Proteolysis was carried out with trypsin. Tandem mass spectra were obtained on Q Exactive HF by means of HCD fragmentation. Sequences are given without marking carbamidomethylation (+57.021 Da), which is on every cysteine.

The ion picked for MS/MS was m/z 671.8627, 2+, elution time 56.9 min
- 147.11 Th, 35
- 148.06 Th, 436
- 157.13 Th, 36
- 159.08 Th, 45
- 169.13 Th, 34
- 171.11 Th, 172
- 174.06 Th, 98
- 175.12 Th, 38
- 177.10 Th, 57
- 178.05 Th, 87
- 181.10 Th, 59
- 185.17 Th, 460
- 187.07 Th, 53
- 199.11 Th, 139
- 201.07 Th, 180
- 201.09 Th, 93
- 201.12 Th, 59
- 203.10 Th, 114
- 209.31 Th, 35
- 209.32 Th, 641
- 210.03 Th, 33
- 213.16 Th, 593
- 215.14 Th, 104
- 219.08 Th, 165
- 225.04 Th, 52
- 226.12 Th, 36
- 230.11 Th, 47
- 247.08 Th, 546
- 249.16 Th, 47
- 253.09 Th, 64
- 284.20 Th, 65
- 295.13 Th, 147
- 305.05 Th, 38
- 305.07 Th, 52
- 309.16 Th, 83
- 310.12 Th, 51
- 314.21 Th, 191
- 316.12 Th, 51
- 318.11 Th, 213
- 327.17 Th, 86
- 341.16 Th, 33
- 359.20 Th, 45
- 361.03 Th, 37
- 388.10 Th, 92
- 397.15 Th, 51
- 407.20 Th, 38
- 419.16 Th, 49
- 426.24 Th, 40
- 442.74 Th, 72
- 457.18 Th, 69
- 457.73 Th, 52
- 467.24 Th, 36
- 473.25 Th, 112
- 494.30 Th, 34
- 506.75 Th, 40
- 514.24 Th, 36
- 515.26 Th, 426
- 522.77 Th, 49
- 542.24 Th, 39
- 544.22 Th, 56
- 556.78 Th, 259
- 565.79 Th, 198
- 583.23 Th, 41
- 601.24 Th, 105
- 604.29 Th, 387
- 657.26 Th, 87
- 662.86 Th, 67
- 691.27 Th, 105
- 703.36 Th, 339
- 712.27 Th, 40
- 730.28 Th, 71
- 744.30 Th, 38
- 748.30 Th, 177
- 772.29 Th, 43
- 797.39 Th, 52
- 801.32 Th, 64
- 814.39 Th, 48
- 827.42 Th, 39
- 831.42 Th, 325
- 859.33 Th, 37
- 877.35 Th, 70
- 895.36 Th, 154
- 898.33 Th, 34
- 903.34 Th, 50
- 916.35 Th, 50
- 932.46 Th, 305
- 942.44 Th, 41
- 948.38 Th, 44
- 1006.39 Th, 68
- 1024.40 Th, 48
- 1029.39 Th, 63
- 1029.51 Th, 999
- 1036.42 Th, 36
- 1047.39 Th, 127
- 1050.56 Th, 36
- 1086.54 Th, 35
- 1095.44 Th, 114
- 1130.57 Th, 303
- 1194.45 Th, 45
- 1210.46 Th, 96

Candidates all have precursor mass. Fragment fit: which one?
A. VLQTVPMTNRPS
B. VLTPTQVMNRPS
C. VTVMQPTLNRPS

B, that is, VLTPTQVMNRPS.

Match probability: 99%
Labelled peaks:
171.11  int(TP-CO)
181.10  int(TP-H2O)
185.17  a2+
199.11  int(TP)
203.10  y2+
213.16  b2+
215.14  int(LT)
230.11  int(TQ)
309.16  int(PTQ-H2O)
314.21  b3+
327.17  int(PTQ)
359.20  y3+
407.20  y7-H2O++
426.24  int(PTQV)
457.73  y8-H2O++
473.25  y4+
494.30  b5-H2O+
506.75  y9-NH3++
515.26  y9++
556.78  y10-H2O++
565.79  y10++
604.29  y5+
662.86  precursor-H2O++
703.36  y6+
814.39  y7-NH3+
831.42  y7+
932.46  y8+
1029.51  y9+
1130.57  y10+